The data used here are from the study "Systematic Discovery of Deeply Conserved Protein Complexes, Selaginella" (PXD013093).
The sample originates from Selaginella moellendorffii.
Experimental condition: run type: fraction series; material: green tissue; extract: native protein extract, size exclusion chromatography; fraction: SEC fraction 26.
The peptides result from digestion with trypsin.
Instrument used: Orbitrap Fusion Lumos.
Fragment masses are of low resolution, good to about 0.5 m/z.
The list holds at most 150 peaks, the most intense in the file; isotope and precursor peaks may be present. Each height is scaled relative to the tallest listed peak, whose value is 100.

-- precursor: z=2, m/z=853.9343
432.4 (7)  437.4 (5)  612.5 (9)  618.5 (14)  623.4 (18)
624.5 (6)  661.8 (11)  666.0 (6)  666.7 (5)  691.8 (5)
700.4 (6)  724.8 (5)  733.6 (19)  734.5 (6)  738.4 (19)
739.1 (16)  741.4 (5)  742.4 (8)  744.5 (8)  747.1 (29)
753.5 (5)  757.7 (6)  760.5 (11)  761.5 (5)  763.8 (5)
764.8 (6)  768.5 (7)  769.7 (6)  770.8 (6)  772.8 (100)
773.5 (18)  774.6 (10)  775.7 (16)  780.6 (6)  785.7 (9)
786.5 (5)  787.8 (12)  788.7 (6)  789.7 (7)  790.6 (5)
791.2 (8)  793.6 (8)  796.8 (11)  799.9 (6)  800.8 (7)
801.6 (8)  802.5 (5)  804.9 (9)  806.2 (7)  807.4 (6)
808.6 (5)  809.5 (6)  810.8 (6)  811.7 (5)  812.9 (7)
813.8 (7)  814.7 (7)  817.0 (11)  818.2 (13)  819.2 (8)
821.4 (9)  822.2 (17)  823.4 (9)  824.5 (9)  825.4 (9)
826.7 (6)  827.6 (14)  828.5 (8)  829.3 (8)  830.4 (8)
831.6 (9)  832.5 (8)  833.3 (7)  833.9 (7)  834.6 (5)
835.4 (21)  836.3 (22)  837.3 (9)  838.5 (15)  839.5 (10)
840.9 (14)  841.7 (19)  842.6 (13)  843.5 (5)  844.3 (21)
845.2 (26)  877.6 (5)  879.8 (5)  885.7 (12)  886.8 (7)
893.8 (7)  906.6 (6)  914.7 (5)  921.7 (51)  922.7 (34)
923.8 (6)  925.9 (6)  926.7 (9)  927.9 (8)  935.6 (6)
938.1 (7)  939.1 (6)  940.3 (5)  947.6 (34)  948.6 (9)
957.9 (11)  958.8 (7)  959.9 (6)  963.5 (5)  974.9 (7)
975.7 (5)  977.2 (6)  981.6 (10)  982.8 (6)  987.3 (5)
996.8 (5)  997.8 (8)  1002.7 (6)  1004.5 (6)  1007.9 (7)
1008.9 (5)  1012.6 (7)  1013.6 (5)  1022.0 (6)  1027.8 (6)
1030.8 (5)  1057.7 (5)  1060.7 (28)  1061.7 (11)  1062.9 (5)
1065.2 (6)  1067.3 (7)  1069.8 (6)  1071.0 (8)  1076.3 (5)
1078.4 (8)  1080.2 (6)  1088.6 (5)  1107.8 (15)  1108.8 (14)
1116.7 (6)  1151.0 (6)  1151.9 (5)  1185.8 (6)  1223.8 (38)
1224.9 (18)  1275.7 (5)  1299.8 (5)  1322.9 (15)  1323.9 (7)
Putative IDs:
1. VDGIVYLVDDADKER | very strong
Modifications: none; Theoretical neutral mass: 1705.8523 Da; Share of listed intensity explained: 21%; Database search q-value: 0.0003; Measured neutral mass: 1705.854 Da
Peak annotations: 432.4 y3, 612.5 y10++, 618.5 y5, 733.6 y6, 734.5 y6 isotope, 747.1 y13++, 760.5 b7, 761.5 b7 isotope, 841.7 b8-H2O, 842.6 b8-H2O isotope, 845.2 parent-H2O++, 947.6 y8, 948.6 y8 isotope, 1060.7 y9, 1061.7 y9 isotope, 1223.8 y10, 1224.9 y10 isotope, 1275.7 b12, 1322.9 y11, 1323.9 y11 isotope